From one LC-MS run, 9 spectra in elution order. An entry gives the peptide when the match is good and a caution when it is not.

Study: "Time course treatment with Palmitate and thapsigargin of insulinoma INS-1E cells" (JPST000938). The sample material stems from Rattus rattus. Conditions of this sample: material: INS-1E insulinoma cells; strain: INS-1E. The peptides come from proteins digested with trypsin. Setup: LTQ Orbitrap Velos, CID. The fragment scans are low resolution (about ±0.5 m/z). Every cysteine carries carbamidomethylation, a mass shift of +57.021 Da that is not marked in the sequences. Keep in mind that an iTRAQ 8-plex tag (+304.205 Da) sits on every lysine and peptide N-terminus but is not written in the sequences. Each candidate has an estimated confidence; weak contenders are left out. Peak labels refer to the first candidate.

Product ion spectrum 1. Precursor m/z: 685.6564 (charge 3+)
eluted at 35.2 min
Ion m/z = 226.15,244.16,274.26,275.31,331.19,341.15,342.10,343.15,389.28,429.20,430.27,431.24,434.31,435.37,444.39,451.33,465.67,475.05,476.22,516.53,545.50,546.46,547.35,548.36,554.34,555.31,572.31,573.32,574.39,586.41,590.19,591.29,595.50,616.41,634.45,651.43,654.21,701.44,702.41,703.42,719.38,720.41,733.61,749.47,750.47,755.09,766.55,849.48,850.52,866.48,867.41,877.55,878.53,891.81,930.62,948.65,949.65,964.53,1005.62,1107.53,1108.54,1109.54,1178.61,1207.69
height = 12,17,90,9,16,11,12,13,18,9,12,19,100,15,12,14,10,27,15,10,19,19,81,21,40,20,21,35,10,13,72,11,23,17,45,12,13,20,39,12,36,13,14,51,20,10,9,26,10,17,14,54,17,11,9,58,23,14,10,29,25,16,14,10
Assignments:
m/z 274.26: y(2)
m/z 389.28: y(3)
m/z 719.38: y(6)
m/z 866.48: y(7)
m/z 1107.53: y(10)
m/z 554.34: y(10)²⁺
m/z 1178.61: y(11)
m/z 755.09: y(14)²⁺
m/z 434.31: b(1)
m/z 547.35: b(2)
m/z 634.45: b(3)
m/z 749.47: b(4)
m/z 877.55: b(5)
m/z 948.65: b(6)
m/z 1005.62: b(7)
m/z 595.50: b(9)²⁺
m/z 733.61: b(11)²⁺
m/z 572.31: y(5)-H2O
m/z 573.32: y(5)-NH3
m/z 616.41: b(3)-H2O
m/z 930.62: b(6)-H2O
m/z 586.41: b(9)-H2O²⁺
m/z 590.19: y(11)²⁺ or y(5)
m/z 702.41: y(6)-NH3 or y(13)-H2O²⁺
m/z 849.48: a(5) or y(7)-NH3
m/z 435.37: b(1)+i
m/z 548.36: b(2)+i
m/z 574.39: y(5)-NH3+i
m/z 720.41: y(6)+i
m/z 750.47: b(4)+i
m/z 878.53: b(5)+i
m/z 949.65: b(6)+i
m/z 1108.54: y(10)+i
Best candidate: ELSDQAGSD[Dehydrated]FENSDVR (45%); or ELSDQAGS[Dehydrated]DFENSDVR (40%)

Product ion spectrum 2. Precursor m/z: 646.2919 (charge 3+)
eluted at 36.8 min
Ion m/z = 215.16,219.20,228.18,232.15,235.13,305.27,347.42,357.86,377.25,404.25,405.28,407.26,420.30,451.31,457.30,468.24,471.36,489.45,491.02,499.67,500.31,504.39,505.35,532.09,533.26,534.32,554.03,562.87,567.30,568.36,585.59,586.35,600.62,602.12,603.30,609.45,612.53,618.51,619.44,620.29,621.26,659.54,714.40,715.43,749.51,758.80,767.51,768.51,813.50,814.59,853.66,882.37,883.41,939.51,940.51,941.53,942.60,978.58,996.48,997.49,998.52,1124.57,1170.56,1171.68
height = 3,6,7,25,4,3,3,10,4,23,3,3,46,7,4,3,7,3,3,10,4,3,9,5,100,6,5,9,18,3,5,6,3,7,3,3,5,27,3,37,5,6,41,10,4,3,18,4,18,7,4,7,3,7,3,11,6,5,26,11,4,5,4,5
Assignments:
m/z 232.15: y(2)
m/z 404.25: y(4)
m/z 533.26: y(5)
m/z 620.29: y(6)
m/z 882.37: y(8)
m/z 939.51: y(9)
m/z 996.48: y(10)
m/z 1124.57: y(11)
m/z 562.87: y(11)²⁺
m/z 612.53: y(12)²⁺
m/z 420.30: b(1)
m/z 567.30: b(2)
m/z 714.40: b(3)
m/z 357.86: b(3)²⁺
m/z 813.50: b(4)
m/z 941.53: b(5)
m/z 1170.56: b(8)
m/z 659.54: b(9)²⁺
m/z 215.16: y(2)-NH3
m/z 767.51: b(11)²⁺ or y(7)
m/z 405.28: y(4)+i
m/z 534.32: y(5)+i
m/z 568.36: b(2)+i
m/z 621.26: y(6)+i
m/z 715.43: b(3)+i
m/z 814.59: b(4)+i
m/z 883.41: y(8)+i
m/z 940.51: y(9)+i
m/z 942.60: b(5)+i
m/z 997.49: y(10)+i
Best candidate: DFM[Oxidation]VQGGDFSEGN[Deamidated]GR (99%)

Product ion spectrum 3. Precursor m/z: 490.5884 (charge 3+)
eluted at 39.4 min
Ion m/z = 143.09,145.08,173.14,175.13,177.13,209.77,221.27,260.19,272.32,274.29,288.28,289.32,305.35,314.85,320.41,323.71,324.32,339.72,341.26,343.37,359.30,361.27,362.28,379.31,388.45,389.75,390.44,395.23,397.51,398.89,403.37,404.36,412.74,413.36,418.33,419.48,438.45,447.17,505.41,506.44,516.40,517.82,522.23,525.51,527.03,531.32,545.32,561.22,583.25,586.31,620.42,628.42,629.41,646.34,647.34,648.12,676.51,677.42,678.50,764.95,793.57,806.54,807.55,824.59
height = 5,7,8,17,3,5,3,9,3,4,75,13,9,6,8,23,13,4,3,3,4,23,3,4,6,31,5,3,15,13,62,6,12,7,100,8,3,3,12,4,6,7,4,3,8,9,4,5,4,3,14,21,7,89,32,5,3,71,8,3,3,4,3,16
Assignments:
m/z 175.13: y(1)
m/z 288.28: y(2)
m/z 403.37: y(3)
m/z 531.32: y(5)
m/z 646.34: y(6)
m/z 323.71: y(6)²⁺
m/z 793.57: y(7)
m/z 397.51: y(7)²⁺
m/z 418.33: b(1)
m/z 505.41: b(2)
m/z 620.42: b(3)
m/z 677.42: b(4)
m/z 824.59: b(5)
m/z 412.74: b(5)²⁺
m/z 390.44: a(1)
m/z 404.36: y(3)+i
m/z 419.48: b(1)+i
m/z 506.44: b(2)+i
m/z 647.34: y(6)+i
m/z 678.50: b(4)+i
Best candidate: LSDGFN[Deamidated]GADLR (95%)

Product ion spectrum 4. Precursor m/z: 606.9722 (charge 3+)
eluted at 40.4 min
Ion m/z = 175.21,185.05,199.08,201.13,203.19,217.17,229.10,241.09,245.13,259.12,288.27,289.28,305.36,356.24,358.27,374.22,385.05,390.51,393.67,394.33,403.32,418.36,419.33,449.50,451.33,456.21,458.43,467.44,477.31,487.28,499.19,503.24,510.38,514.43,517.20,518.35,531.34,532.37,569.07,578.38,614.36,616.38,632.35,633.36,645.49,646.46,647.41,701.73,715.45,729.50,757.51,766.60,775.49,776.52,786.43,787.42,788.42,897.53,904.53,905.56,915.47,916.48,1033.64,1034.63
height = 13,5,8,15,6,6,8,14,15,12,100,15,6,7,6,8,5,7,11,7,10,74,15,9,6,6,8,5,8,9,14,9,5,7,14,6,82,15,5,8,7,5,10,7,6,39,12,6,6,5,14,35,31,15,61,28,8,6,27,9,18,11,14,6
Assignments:
m/z 175.21: y(1)
m/z 288.27: y(2)
m/z 403.32: y(3)
m/z 259.12: y(4)²⁺
m/z 632.35: y(5)
m/z 715.45: y(6)
m/z 358.27: y(6)²⁺
m/z 786.43: y(7)
m/z 393.67: y(7)²⁺
m/z 915.47: y(8)
m/z 458.43: y(8)²⁺
m/z 418.36: b(1)
m/z 531.34: b(2)
m/z 646.46: b(3)
m/z 775.49: b(4)
m/z 904.53: b(5)
m/z 1033.64: b(6)
m/z 766.60: b(11)²⁺
m/z 614.36: y(5)-H2O
m/z 578.38: y(10)-H2O²⁺
m/z 517.20: y(4) or b(6)²⁺
m/z 757.51: b(4)-H2O or b(11)-H2O²⁺
m/z 419.33: b(1)+i
m/z 532.37: b(2)+i
m/z 647.41: b(3)+i
m/z 776.52: b(4)+i
m/z 787.42: y(7)+i
m/z 905.56: b(5)+i
m/z 916.48: y(8)+i
m/z 1034.63: b(6)+i
Best candidate: LLDEEEAT[Dehydrated]DNDLR (60%); or LLDEEEATDND[Dehydrated]LR (15%); or LLDEEEATD[Dehydrated]NDLR (15%)

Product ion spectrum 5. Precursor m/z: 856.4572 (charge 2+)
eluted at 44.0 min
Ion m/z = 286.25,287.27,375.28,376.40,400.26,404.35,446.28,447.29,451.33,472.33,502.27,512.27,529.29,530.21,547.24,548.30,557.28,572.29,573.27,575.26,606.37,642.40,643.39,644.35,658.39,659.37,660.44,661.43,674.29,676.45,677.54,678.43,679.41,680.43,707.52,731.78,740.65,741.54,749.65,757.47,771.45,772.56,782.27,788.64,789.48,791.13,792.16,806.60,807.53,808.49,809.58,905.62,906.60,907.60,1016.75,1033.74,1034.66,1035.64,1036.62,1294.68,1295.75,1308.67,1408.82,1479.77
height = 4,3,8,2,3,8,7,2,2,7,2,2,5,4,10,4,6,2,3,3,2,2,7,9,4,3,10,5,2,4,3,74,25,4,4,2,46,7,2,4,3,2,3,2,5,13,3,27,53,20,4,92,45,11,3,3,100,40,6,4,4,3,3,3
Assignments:
m/z 678.43: y(6)
m/z 807.53: y(7)
m/z 1308.67: y(12)
m/z 404.35: b(1)
m/z 606.37: b(3)
m/z 707.52: b(4)
m/z 806.60: b(5)
m/z 905.62: b(6)
m/z 1034.66: b(7)
m/z 1294.68: b(9)
m/z 1408.82: b(10)
m/z 1479.77: b(11)
m/z 286.25: y(3)-H2O
m/z 400.26: y(4)-H2O
m/z 660.44: y(6)-H2O
m/z 788.64: b(5)-H2O
m/z 1016.75: b(7)-H2O
m/z 679.41: y(6)+i
m/z 808.49: y(7)+i
m/z 1035.64: b(7)+i
m/z 1295.75: b(9)+i
Best candidate: VSDTVVEPYNATL (99%)
Termini: one end was not made by the enzyme

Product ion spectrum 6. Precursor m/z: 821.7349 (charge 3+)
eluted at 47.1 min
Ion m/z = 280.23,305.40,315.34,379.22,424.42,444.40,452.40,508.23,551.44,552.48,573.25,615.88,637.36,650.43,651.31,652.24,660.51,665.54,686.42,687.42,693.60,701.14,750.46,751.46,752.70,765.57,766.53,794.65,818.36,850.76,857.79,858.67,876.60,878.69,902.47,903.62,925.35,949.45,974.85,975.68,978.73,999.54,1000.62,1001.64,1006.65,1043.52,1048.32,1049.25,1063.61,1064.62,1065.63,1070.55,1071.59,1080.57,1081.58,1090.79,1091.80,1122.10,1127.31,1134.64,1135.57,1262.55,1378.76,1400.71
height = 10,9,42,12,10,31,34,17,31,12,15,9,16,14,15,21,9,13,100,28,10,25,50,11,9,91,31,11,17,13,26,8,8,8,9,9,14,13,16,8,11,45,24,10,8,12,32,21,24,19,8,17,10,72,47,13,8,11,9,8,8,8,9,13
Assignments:
m/z 379.22: y(3)
m/z 508.23: y(4)
m/z 637.36: y(5)
m/z 750.46: y(6)
m/z 1063.61: y(9)
m/z 1134.64: y(10)
m/z 1006.65: y(18)²⁺
m/z 452.40: b(1)
m/z 551.44: b(2)
m/z 650.43: b(3)
m/z 765.57: b(4)
m/z 878.69: b(5)
m/z 665.54: b(9)²⁺
m/z 1400.71: b(10)
m/z 701.14: b(10)²⁺
m/z 857.79: b(13)²⁺
m/z 978.73: b(15)²⁺
m/z 949.45: y(8)-NH3
m/z 424.42: a(1)
m/z 552.48: b(2)+i
m/z 751.46: y(6)+i
m/z 766.53: b(4)+i
m/z 1064.62: y(9)+i
Best candidate: FVVDLSDQVAPTDIEEGM[Oxidation]R with a sodium ion in place of a proton (+21.982 Da) (unlocalised) (90%)

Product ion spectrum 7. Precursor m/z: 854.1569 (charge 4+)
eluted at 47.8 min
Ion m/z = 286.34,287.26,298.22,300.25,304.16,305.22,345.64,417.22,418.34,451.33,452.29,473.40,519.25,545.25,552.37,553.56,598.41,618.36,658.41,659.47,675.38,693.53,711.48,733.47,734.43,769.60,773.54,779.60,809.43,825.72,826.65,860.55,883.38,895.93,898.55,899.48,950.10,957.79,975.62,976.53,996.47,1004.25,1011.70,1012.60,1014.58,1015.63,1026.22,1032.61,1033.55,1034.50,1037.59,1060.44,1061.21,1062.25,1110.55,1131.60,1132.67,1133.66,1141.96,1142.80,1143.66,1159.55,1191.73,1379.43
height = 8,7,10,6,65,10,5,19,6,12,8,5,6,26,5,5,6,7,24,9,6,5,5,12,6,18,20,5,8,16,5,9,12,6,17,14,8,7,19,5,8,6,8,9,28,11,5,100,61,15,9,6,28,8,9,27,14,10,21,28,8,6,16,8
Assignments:
m/z 304.16: y(2)
m/z 417.22: y(3)
m/z 545.25: y(4)
m/z 658.41: y(5)
m/z 773.54: y(6)
m/z 860.55: y(7)
m/z 975.62: y(8)
m/z 1032.61: y(9)
m/z 1131.60: y(10)
m/z 733.47: y(13)²⁺
m/z 898.55: b(4)
m/z 1011.70: b(5)
m/z 1060.44: b(16)²⁺
m/z 1141.96: b(17)²⁺
m/z 1191.73: b(18)²⁺
m/z 286.34: y(2)-H2O
m/z 1014.58: y(9)-H2O
m/z 825.72: y(15)²⁺ or b(11)²⁺
m/z 883.38: y(16)²⁺ or b(12)²⁺
m/z 418.34: y(3)+i
m/z 659.47: y(5)+i
m/z 976.53: y(8)+i
m/z 1015.63: y(9)-H2O+i
m/z 1033.55: y(9)+i
m/z 1132.67: y(10)+i
Best candidate: FW[Dioxidation]EVISDEHGIDPSGNYVGDSDLQLER (85%)

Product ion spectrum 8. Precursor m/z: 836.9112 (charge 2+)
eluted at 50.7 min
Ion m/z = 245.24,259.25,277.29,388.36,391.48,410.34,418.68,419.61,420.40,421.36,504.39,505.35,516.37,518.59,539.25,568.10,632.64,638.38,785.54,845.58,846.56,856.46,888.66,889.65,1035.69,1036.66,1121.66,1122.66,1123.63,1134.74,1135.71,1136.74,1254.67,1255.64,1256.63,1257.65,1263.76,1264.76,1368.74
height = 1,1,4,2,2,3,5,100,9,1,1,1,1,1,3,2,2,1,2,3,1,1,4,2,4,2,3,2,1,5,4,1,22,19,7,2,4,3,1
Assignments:
m/z 410.34: y(3)
m/z 539.25: y(4)
m/z 638.38: y(5)
m/z 785.54: y(6)
m/z 1254.67: y(11)
m/z 419.61: b(1)
m/z 888.66: b(6)
m/z 1035.69: b(7)
m/z 1134.74: b(8)
m/z 1263.76: b(9)
m/z 889.65: b(6)+i
m/z 1036.66: b(7)+i
m/z 1135.71: b(8)+i
m/z 1255.64: y(11)+i
m/z 1264.76: b(9)+i
Best candidate: NPPGFAFVEFED (99%)
Termini: one end was not made by the enzyme

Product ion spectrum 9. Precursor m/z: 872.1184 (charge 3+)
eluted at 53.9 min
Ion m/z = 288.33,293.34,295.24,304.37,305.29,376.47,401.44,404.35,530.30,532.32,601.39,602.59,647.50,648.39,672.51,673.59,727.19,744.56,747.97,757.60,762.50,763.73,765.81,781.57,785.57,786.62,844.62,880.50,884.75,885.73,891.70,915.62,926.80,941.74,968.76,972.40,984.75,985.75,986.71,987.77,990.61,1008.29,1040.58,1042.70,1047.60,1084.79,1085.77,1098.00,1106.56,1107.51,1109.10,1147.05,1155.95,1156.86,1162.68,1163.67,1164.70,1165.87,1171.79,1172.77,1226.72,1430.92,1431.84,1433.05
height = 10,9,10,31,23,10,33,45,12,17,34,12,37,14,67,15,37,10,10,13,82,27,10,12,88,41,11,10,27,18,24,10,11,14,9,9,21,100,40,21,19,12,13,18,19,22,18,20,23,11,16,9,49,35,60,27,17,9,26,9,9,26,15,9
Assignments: none
Best candidate: none found